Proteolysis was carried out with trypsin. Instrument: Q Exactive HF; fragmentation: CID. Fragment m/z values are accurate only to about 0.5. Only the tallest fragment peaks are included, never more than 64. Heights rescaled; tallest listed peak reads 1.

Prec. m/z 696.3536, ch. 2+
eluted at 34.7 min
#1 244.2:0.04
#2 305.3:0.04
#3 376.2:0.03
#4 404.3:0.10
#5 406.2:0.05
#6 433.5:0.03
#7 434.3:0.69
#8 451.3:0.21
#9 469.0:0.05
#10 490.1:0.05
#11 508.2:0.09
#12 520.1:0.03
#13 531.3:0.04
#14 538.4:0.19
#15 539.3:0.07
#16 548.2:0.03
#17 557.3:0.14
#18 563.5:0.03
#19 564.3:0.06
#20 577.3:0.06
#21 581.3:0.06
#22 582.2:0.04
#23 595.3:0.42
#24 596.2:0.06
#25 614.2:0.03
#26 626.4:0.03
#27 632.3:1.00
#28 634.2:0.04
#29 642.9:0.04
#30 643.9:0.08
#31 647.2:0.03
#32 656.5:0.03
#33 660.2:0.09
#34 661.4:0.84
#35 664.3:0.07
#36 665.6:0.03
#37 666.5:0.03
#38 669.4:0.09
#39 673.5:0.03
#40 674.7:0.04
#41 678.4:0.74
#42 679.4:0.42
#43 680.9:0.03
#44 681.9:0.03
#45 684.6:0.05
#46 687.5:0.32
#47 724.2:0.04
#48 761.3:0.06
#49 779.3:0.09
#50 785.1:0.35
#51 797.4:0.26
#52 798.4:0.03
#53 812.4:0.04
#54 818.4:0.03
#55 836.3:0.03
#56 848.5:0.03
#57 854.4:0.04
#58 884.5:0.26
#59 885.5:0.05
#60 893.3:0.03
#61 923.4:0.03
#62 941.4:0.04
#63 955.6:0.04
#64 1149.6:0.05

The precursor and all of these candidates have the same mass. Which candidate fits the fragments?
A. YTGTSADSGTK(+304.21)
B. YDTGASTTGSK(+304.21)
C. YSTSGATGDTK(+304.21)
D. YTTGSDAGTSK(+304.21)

B = YDTGASTTGSK(+304.21). b and y ion matches: 5 for A, 10 for B, 3 for C and 5 for D.

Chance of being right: 0.99
Explained peaks:
- y(1), 451.3
- b(5), 508.2
- y(2), 538.4
- y(2) iso1, 539.3
- y(9)^2, 557.3
- y(3) or b(6), 595.3
- y(4)-H2O or b(7)-H2O, 678.4
- parent-H2O^2, 687.5
- b(8)-H2O, 779.3
- y(5), 797.4
- y(5) iso1, 798.4
- b(9)-H2O, 836.3
- b(9), 854.4
- y(6), 884.5
- y(6) iso1, 885.5
- b(10)-H2O, 923.4
- b(10), 941.4
- y(7), 955.6